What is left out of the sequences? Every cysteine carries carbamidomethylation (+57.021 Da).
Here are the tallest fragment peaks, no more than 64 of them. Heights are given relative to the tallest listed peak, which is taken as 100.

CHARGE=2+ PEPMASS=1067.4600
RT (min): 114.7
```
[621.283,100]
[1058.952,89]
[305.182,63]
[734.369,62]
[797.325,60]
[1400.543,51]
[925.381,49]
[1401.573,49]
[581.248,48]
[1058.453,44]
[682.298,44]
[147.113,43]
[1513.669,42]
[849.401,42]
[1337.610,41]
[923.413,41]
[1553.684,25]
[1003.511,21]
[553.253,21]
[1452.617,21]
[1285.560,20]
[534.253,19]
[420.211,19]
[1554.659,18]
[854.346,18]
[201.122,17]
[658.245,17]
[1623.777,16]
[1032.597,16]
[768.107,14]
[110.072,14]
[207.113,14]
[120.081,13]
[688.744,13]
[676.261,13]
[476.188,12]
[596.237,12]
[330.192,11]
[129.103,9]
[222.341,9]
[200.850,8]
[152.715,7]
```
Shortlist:
  [Gln->pyro-Glu]-QFQGHTDGASCIDISNDGTK: 0.99
Mods: cyclisation to pyroglutamate on the N-terminus
Elemental formula: C87H132N26O35S
Mass error: -0.7 ppm
Assigned peaks: 147.113 = y1; 305.182 = y3; 420.211 = y4; 534.253 = y5; 621.283 = y6; 734.369 = y7; 849.401 = y8; 1337.610 = y13; 1452.617 = y14; 1553.684 = y15; 581.248 = b5; 682.298 = b6; 797.325 = b7; 854.346 = b8; 925.381 = b9; 1400.543 = b13; 129.103 = y1-H2O; 553.253 = y10-NH3++; 1058.453 = prec-H2O++; 1058.952 = prec-NH3++; 201.122 = int IS; 110.072 = Imm-H; 120.081 = Imm-F

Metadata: Sample: Homo sapiens. Digest: trypsin. Fragmentation | HCD.